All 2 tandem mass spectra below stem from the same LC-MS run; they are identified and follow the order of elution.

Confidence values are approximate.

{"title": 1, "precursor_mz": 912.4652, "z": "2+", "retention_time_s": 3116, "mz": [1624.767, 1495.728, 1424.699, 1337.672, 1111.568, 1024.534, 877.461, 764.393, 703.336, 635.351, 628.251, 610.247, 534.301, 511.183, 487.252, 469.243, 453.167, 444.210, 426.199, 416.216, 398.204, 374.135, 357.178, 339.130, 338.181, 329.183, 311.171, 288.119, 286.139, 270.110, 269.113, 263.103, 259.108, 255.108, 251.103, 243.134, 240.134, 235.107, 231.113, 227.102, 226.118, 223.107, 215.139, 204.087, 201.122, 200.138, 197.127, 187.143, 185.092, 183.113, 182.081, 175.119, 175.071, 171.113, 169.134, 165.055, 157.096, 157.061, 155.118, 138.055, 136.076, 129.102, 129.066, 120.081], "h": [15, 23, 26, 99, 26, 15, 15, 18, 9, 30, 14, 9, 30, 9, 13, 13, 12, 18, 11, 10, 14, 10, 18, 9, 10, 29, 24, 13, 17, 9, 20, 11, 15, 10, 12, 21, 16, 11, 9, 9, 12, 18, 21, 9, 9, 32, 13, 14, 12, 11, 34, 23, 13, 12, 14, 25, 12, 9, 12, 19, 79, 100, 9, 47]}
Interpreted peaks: y1+ (175.119), y2+ (338.181), y4+ (534.301), y5+ (635.351), y6+ (764.393), y7+ (877.461), y8+ (1024.534), y9+ (1111.568), y11+ (1337.672), y12+ (1424.699), y13+ (1495.728), y14+ (1624.767), b2+ (200.138), b3+ (329.183), b5+ (487.252), b2-NH3+ (183.113), b3-H2O+ (311.171), b5-H2O+ (469.243), int SP-CO (157.096), int PV-CO (169.134), int SP (185.092), int PV (197.127), int LE-CO (215.139), int PE (227.102), int SF (235.107), int LE (243.134), int EAS-H2O (270.110), int EAS (288.119), immonium F (120.081), immonium Y (136.076)
Putative peptide: AKEASPESFLETPVYR - very strong

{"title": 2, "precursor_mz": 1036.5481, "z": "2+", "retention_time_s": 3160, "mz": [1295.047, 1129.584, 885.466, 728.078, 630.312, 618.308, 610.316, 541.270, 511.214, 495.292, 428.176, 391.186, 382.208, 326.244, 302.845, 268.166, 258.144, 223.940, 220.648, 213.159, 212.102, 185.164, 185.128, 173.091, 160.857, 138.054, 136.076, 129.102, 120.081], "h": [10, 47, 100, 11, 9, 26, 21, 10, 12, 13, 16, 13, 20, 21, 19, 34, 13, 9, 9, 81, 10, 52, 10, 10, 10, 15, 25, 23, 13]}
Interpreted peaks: y3+ (391.186), y5+ (618.308), y8+ (885.466), y10+ (1129.584), b2+ (213.159), b3+ (326.244), y1-H2O+ (129.102), y2-H2O+ (258.144), a2+ (185.164), int AT (173.091), int IA (185.128), int PGL (268.166), int PGLN (382.208), int PGLNI (495.292), int PGLNID (610.316), immonium F (120.081)
Putative peptide: IVIATGSEATPFPGLNIDEK - strong

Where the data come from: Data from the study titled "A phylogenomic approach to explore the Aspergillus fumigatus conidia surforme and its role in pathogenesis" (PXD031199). For digestion, trypsin was used. Spectra were acquired on Q Exactive HF.